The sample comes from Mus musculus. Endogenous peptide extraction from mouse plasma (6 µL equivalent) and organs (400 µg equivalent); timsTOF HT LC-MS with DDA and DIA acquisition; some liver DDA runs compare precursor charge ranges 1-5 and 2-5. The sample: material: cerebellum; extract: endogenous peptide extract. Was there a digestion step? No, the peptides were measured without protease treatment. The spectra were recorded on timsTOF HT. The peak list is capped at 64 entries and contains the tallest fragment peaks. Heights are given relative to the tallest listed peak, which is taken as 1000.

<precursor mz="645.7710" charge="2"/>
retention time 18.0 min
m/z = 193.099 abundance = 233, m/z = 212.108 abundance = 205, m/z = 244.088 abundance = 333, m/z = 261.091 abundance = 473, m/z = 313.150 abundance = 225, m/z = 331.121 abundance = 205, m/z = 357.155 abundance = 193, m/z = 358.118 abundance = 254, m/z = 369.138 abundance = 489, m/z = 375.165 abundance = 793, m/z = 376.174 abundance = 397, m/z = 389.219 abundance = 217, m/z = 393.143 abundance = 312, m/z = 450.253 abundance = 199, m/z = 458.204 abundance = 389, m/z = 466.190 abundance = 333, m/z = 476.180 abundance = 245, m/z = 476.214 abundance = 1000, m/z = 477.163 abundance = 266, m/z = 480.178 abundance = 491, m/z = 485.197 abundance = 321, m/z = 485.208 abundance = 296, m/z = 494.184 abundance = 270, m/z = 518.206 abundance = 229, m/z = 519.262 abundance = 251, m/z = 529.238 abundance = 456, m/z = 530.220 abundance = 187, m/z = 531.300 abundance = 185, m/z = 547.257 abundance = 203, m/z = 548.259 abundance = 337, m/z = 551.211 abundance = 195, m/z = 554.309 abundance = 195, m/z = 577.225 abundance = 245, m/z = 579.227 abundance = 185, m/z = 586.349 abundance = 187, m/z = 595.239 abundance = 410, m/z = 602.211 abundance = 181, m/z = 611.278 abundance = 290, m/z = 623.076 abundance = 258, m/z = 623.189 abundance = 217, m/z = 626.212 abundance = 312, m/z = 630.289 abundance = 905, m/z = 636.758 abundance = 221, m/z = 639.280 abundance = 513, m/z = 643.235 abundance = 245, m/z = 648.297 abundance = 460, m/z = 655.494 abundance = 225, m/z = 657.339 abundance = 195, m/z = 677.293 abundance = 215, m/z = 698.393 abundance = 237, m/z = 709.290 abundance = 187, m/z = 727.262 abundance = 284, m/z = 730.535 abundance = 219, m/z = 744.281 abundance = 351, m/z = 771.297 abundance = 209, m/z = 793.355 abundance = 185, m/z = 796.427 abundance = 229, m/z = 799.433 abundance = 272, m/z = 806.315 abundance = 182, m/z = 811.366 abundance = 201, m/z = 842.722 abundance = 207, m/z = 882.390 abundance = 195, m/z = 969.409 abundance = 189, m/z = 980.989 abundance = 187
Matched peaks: 261.091 is y2-H2O, 313.150 is int TPN, 331.121 is int SNE, 375.165 is int PNY, 393.143 is y3, 466.190 is int TYSN, 476.214 is int TPNY, 480.178 is y4, 494.184 is int YSNE, 529.238 is b5-H2O, 530.220 is b5-NH3, 547.257 is b5, 626.212 is y5-NH3, 630.289 is b6-H2O, 636.758 is prec-H2O^2+, 639.280 is int PNYTY, 643.235 is y5, 648.297 is b6, 727.262 is y6-NH3, 744.281 is y6, 793.355 is b7-H2O, 811.366 is b7
Proposed peptides:
1) ATPNYTYSNEM | probable
Modifications: none | Calculated monoisotopic mass: 1289.5234 Da | Explained intensity: 45% | Cleavages seen: 4 of 10 | Organism: Mus musculus | Precursor neutral mass: 1289.527 Da